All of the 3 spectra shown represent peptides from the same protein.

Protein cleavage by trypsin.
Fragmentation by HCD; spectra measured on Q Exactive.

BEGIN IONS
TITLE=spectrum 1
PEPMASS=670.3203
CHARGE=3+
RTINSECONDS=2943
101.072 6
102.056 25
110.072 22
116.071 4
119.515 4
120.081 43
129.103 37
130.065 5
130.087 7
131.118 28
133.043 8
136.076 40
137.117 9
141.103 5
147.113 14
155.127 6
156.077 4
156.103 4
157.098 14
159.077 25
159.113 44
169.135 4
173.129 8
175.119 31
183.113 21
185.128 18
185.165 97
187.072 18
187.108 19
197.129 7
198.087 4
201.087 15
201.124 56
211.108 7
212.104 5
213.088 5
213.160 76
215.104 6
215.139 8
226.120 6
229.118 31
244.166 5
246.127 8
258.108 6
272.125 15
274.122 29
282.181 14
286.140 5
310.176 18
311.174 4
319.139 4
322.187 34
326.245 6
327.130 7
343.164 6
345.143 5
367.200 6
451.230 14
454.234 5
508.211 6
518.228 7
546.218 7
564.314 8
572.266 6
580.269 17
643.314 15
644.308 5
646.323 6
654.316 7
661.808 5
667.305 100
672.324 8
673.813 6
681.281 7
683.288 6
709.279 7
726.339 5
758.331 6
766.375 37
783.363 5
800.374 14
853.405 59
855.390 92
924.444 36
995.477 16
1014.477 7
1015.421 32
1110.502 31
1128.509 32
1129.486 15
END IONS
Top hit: EVVGSAEAGVDAASVSEEFR (0.99)
Assignments: y1 +R (175.119), y2 +F (322.187), y3 +E (451.230), y3²⁺ (226.120), y4 +E (580.269), y5 +S (667.305), y6 +V (766.375), y7 +S (853.405), y8 +A (924.444), y9 +A (995.477), y10 +D (1110.502), b2 +EV (229.118), b7 (672.324), b9 +AG (800.374), b11 +VD (1014.477), b2-H2O (211.108), b3-H2O (310.176), b4-H2O (367.200), b5-H2O (454.234), b7-H2O (654.316), a1 (102.056), a2 (201.124), internal EAG (258.108), internal AEA (272.125), internal VDA (286.140), internal AGVD (343.164), internal GSAE (345.143), Imm-F (120.081)

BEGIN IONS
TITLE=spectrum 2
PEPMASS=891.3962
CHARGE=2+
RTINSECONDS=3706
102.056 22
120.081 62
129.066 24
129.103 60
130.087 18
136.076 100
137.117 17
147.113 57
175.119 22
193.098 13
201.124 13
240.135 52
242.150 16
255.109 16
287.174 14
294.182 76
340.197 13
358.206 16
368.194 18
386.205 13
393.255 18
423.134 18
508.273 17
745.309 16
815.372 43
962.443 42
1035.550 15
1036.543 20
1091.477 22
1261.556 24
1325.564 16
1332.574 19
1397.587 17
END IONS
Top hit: GSIGAASM(ox)EFC(cam)FDVFK (0.99)
Assignments: y1 +K (147.113), y2 +F (294.182), y3 +V (393.255), y4 +D (508.273), y6 +C(cam)F (815.372), y7 +F (962.443), y8 +E (1091.477), y10 +SM(ox) (1325.564), b5 (386.205), y1-H2O (129.103), y1-NH3 (130.087), y10-CH4SO (1261.556), b3-H2O (240.135), b5-H2O (368.194), internal GA (129.066), internal SI (201.124), internal IGA (242.150), internal C(cam)FD (423.134), Imm-E (102.056), Imm-F (120.081)

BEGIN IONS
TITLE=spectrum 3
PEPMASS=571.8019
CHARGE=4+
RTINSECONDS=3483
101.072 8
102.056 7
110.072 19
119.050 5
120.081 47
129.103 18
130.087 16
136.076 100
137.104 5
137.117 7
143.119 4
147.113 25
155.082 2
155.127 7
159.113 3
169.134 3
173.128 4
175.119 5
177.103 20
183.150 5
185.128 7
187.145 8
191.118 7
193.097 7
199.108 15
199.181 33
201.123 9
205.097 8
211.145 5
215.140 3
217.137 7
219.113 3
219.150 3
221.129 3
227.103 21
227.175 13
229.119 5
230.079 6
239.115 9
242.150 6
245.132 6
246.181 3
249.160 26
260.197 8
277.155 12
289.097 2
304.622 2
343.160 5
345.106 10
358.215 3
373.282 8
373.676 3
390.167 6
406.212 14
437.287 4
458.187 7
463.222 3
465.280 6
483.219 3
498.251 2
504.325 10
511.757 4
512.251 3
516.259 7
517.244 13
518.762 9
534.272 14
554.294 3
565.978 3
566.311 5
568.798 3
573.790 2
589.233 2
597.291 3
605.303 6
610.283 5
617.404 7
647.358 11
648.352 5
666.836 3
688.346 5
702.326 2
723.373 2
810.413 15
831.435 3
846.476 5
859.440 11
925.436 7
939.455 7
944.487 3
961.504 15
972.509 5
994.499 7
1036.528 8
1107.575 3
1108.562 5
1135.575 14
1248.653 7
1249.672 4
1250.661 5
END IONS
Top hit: LYAEERYPILPEYLQC(cam)VK (0.99)
Assignments: y1 +K (147.113), y2 +V (246.181), y3 +C(cam) (406.212), y4 +Q (534.272), y5 +L (647.358), y6 +Y (810.413), y7 +E (939.455), y8 +P (1036.528), y8²⁺ (518.762), b2 +LY (277.155), b7 (925.436), b7²⁺ (463.222), b8²⁺ +P (511.757), b9 +I (1135.575), b10 +L (1248.653), y1-H2O (129.103), y1-NH3 (130.087), y4-H2O (516.259), y4-NH3 (517.244), y13-NH3²⁺ (831.435), a2 (249.160), internal PEY (390.167), Imm-Q (101.072), Imm-E (102.056), Imm-Y (136.076)

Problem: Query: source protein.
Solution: Ovalbumin (SERPINB14, P01012, Gallus gallus).

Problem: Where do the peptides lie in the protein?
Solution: GSIGAASMEFCFDVFK (2-17), LYAEERYPILPEYLQCVK (106-123), EVVGSAEAGVDAASVSEEFR (341-360).

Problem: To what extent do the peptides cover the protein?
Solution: That is 54 of 386 residues, so 14%.